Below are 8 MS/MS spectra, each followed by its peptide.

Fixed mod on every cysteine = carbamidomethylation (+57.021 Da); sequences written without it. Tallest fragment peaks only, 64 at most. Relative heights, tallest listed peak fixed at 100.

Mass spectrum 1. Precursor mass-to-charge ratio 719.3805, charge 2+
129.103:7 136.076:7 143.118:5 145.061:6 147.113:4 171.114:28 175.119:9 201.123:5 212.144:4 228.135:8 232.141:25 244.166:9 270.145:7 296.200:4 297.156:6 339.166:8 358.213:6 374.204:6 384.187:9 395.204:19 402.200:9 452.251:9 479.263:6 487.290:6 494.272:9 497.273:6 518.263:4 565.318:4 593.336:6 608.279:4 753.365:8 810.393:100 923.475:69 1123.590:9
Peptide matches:
#1 LGGSSLLGCVVYGR (confident)
Mods: only the fixed ones | Matched intensity: 81% | Bonds covered: 12 of 13 | Taxon: Sordaria macrospora
Ion assignments: 175.119 -> y1; 232.141 -> y2; 395.204 -> y3; 494.272 -> y4; 593.336 -> y5; 753.365 -> y6; 810.393 -> y7; 923.475 -> y8; 1123.590 -> y10; 171.114 -> b2; 228.135 -> b3; 402.200 -> b5; 297.156 -> b4-H2O; 384.187 -> b5-H2O; 497.273 -> b6-H2O; 143.118 -> a2; 374.204 -> a5; 145.061 -> GS internal; 201.123 -> SL internal; 136.076 -> imm(Y)

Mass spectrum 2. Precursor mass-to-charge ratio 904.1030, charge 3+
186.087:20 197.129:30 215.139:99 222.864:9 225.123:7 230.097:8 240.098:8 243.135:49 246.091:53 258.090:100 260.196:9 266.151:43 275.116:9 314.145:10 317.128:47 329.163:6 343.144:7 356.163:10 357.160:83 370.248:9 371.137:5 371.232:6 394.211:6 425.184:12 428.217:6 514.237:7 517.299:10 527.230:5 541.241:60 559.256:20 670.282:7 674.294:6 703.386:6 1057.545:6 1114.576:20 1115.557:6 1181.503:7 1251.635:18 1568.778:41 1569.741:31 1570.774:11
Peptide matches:
#1 EIMNAAGVPCVPGYHGPEQSVEQLK (probable)
Mods: only the fixed ones | Matched intensity: 80% | Bonds covered: 8 of 24 | Taxon: Sordaria macrospora
Ion assignments: 260.196 -> y2; 517.299 -> y4; 1057.545 -> y9; 1114.576 -> y10; 1251.635 -> y11; 1568.778 -> y14; 243.135 -> b2; 559.256 -> b5; 370.248 -> y3-H2O; 371.232 -> y3-NH3; 225.123 -> b2-H2O; 356.163 -> b3-H2O; 541.241 -> b5-H2O; 670.282 -> b7-NH3; 215.139 -> a2; 186.087 -> NA internal; 197.129 -> VP internal; 230.097 -> PC-CO internal; 246.091 -> MN internal; 258.090 -> PC internal; 314.145 -> NAAG internal; 317.128 -> MNA internal; 357.160 -> VPC internal; 674.294 -> PCVPGY internal

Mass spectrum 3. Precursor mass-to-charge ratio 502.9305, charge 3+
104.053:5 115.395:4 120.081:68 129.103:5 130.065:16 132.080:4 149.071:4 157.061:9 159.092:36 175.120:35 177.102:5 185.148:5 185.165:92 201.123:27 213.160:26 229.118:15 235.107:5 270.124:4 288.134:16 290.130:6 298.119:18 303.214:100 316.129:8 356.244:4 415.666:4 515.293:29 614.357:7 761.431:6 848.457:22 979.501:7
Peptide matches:
#1 IVEWMSFVPDKR (confident)
Mods: none | Matched intensity: 88% | Bonds covered: 8 of 11 | Taxon: Sordaria macrospora
Ion assignments: 175.120 -> y1; 303.214 -> y2; 515.293 -> y4; 614.357 -> y5; 761.431 -> y6; 848.457 -> y7; 979.501 -> y8; 213.160 -> b2; 185.165 -> a2; 201.123 -> VE-CO internal; 229.118 -> VE internal; 235.107 -> SF internal; 288.134 -> EW-CO internal; 298.119 -> EW-H2O internal; 316.129 -> EW internal; 104.053 -> imm(M); 120.081 -> imm(F); 159.092 -> imm(W)

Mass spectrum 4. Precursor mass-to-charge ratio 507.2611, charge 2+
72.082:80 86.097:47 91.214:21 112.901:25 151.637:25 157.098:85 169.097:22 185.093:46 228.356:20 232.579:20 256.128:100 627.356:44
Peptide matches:
#1 SPAMGPIANR (probable)
Mods: none | Matched intensity: 64% | Bonds covered: 3 of 9
Ion assignments: 627.356 -> y6; 185.093 -> b2; 256.128 -> b3; 157.098 -> a2; 169.097 -> PA internal; 86.097 -> imm(L/I)

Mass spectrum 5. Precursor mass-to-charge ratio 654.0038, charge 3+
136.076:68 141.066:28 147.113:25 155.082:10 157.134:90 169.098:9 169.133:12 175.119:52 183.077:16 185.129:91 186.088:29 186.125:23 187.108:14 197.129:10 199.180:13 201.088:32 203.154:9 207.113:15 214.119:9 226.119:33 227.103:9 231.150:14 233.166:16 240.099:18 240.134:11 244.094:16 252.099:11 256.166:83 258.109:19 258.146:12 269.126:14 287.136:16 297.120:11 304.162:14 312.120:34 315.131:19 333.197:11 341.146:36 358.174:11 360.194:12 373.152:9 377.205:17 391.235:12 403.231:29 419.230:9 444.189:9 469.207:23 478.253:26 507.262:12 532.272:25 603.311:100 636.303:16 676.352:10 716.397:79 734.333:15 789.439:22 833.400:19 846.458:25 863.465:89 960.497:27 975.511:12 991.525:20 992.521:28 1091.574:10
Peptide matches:
#1 ALAYPQDQLNGPTLTTEK (confident)
Mods: none | Matched intensity: 36% | Bonds covered: 9 of 17 | Taxon: Sordaria macrospora
Ion assignments: 147.113 -> y1; 377.205 -> y3; 478.253 -> y4; 789.439 -> y7; 846.458 -> y8; 960.497 -> y9; 185.129 -> b2; 256.166 -> b3; 419.230 -> b4; 258.146 -> y2-H2O; 157.134 -> a2; 391.235 -> a4; 269.126 -> NGP internal; 341.146 -> PQD internal; 469.207 -> PQDQ internal; 136.076 -> imm(Y)

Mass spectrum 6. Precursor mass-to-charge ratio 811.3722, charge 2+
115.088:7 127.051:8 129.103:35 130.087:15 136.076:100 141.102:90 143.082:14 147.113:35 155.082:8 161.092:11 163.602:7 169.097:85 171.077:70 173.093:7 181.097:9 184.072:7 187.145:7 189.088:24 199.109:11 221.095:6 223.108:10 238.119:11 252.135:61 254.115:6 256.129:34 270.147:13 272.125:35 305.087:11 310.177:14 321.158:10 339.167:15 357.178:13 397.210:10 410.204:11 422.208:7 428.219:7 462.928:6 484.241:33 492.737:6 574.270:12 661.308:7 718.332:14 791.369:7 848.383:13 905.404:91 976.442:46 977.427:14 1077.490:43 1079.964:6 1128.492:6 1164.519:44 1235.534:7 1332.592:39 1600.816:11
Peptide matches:
#1 TSTPASTAGGGSYSSYK (confident)
Mods: none | Matched intensity: 79% | Bonds covered: 10 of 16 | Taxon: Sordaria macrospora
Ion assignments: 147.113 -> y1; 310.177 -> y2; 397.210 -> y3; 484.241 -> y4; 848.383 -> y8; 905.404 -> y9; 976.442 -> y10; 1077.490 -> y11; 1164.519 -> y12; 189.088 -> b2; 129.103 -> y1-H2O; 130.087 -> y1-NH3; 171.077 -> b2-H2O; 272.125 -> b3-H2O; 161.092 -> a2; 141.102 -> PA-CO internal; 155.082 -> TA-H2O internal; 169.097 -> PA internal; 173.093 -> TA internal; 181.097 -> TP-H2O internal; 199.109 -> TP internal; 238.119 -> PAS-H2O internal; 252.135 -> TPA-H2O internal; 256.129 -> PAS internal; 270.147 -> TPA internal; 357.178 -> STPA internal; 428.219 -> PASTA internal; 136.076 -> imm(Y)

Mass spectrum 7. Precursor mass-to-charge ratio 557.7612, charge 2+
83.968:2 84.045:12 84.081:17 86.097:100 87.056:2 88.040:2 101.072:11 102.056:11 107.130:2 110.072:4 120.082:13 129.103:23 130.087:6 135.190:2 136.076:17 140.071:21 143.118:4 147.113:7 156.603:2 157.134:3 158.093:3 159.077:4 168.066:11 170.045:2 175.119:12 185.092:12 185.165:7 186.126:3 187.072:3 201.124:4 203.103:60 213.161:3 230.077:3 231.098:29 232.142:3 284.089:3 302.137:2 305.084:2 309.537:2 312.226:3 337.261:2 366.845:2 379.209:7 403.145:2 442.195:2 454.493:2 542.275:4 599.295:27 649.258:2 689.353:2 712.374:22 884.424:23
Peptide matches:
#1 TEGDLGYFGR (confident)
Mods: none | Matched intensity: 67% | Bonds covered: 7 of 9 | Taxon: Sordaria macrospora
Ion assignments: 175.119 -> y1; 232.142 -> y2; 379.209 -> y3; 542.275 -> y4; 599.295 -> y5; 712.374 -> y6; 884.424 -> y8; 231.098 -> b2; 403.145 -> b4; 158.093 -> y1-NH3; 203.103 -> a2; 159.077 -> EG-CO internal; 187.072 -> EG internal; 84.045 -> imm(E-H2O); 86.097 -> imm(L/I); 88.040 -> imm(D); 102.056 -> imm(E); 120.082 -> imm(F); 136.076 -> imm(Y)

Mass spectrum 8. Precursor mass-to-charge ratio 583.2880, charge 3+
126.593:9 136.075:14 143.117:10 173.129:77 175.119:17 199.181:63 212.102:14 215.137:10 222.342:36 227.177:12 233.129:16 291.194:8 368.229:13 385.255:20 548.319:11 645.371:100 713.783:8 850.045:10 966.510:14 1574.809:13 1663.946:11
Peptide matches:
#1 IICTDPNTGMPYPLR (probable)
Mods: only the fixed ones | Matched intensity: 54% | Bonds covered: 5 of 14 | Taxon: Sordaria macrospora
Ion assignments: 175.119 -> y1; 385.255 -> y3; 548.319 -> y4; 645.371 -> y5; 227.177 -> b2; 368.229 -> y3-NH3; 199.181 -> a2; 212.102 -> PN internal; 136.075 -> imm(Y)

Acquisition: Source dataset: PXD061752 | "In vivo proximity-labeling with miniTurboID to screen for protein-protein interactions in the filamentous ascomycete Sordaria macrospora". Sample from Sordaria macrospora. Proximity labeling (BioID) with a smaller miniTurboID biotin ligase was tested in the filamentous fungus Sordaria macrospora, using the STRIPAK interactor SCI1 as bait. Strains expressing SCI1-TurboID, SCI1-miniTurboID (complementing a sci1 deletion) or free TurboID (control) were grown in three biological replicates, and biotinylated proteins were enriched and identified by label-free LC-MS. The protease used was trypsin. The spectra were recorded on Q Exactive HF. Peaks come from MaxQuant's processed lists, in which most multiply charged fragments are given as 1+.